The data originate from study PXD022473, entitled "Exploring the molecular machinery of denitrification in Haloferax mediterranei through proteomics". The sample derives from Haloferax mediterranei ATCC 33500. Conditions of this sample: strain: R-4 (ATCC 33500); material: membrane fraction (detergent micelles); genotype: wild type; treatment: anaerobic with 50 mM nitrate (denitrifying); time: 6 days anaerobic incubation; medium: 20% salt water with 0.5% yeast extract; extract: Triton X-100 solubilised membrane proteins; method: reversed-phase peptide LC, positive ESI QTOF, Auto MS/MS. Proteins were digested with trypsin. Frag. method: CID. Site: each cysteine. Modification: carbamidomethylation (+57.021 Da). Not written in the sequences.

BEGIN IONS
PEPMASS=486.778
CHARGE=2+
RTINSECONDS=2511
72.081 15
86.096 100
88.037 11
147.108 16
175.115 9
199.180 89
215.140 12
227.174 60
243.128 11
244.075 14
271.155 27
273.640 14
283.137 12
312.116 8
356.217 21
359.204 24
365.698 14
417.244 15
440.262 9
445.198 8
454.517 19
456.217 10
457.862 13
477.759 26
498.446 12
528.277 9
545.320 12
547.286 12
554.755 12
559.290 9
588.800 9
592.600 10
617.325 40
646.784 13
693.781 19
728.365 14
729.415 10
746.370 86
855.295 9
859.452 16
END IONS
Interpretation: LLEAEIER
Assignment confidence: 0.90
Runners-up: n/a
Elemental formula: C42H73N11O15; Explained intensity: 56%; Residues the ladder does not order: A4-E5, I6-R8
Identified fragments: y(3) (417.24) | y(5) (617.33) | y(6) (746.37) | y(7) (859.45) | b(2) (227.17) | b(3) (356.22) | y(4)-H2O (528.28) | y(6)-H2O (728.37) | a(2) (199.18) | parent-H2O^2 (477.76) | immonium L/I (86.10)